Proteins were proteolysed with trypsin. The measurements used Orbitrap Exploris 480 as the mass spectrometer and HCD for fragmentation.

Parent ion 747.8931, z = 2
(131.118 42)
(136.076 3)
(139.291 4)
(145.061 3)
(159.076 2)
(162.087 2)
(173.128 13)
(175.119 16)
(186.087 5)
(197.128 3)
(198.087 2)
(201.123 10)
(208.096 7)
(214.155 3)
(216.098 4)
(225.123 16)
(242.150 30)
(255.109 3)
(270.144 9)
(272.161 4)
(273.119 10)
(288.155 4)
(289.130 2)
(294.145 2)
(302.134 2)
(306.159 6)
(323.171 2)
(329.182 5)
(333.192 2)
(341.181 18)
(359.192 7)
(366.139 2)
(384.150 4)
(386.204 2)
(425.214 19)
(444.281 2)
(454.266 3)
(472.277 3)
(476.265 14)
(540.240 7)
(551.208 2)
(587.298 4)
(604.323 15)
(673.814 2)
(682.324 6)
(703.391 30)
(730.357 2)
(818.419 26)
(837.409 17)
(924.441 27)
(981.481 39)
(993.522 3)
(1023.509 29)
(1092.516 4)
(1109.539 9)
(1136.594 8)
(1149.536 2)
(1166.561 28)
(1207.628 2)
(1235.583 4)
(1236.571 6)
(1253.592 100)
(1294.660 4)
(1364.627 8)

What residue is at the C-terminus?
R (arginine).

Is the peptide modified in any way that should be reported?
Yes. Reportable: deamidation on N11.

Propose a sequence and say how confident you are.
1. SLSAIVSPTVN[Deamidated]SYR (confident)

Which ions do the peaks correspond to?
y1 (175.119); y3 (425.214); y4 (540.240); y7 (837.409); y8 (924.441); y9 (1023.509); y10 (1136.594); y11 (1207.628); y11 2+ (604.323); y12 (1294.660); b2 (201.123); b3 (288.155); b4 (359.192); b5 (472.277); b3-H2O (270.144); b4-H2O (341.181); b5-H2O (454.266); a2 (173.128); a5 (444.281); internal LSA (272.161); internal VN[Deamidated]S (302.134); immonium Y (136.076)

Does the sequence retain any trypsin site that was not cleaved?
Count: 0.

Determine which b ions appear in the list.
b2, b3, b4 and b5.

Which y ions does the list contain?
y1, y3, y4, y7, y8, y9, y10, y11 and y12.

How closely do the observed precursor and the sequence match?
Taking 747.8936 as the calculated m/z, the error equals -0.6 ppm.